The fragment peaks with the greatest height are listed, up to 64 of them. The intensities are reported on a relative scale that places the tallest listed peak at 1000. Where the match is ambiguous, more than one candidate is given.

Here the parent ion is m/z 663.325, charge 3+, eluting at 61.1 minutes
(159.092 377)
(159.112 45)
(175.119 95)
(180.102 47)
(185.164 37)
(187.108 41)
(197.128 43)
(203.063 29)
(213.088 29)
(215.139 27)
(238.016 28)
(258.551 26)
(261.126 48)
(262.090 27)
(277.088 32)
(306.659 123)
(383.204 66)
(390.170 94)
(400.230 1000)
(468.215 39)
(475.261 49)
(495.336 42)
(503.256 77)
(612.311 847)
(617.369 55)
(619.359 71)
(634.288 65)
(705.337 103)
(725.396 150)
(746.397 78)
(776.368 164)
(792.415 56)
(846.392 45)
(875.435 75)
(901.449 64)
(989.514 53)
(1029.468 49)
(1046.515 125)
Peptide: IM[+15.9949]ELMAAVDSWIPDPQR
ID confidence: 0.99
Modifications: oxidation on M2
Elemental formula: C87H138N22O27S2
Calculated mass: 1986.9543 Da
Share of listed intensity explained: 78%
Cleavages seen: 11 of 16
Protein match: Elongation factor Tu (tuf, B0MHF0)
Protein positions: 191-207
Species: Anaerostipes caccae
Identified fragments: [(400.230, "y3"), (612.311, "y5"), (159.092, "imm(W)"), (776.368, "b7"), (725.396, "y6"), (306.659, "y5++"), (705.337, "b6"), (175.119, "y1"), (390.170, "b3"), (503.256, "b4"), (875.435, "b8"), (383.204, "y3-NH3"), (634.288, "b5"), (475.261, "a4"), (261.126, "b2"), (197.128, "b2-CH4SO"), (277.088, "int. M[+15.9949]E"), (213.088, "int. PD")]

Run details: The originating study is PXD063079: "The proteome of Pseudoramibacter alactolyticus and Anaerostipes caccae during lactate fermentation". The study covers Anaerostipes caccae and Pseudoramibacter alactolyticus. Proteomics of the chain-elongating bacteria Pseudoramibacter alactolyticus and Anaerostipes caccae grown on lactate with added acetate. For P. alactolyticus, the effect of leaving out acetate on the soluble proteome was also tested by comparing cultures grown on lactate with and without acetate. Conditions of this sample: material: cells; time: mid-exponential phase. Cleavage enzyme: trypsin. The instrument was Q Exactive, and the fragmentation method was HCD.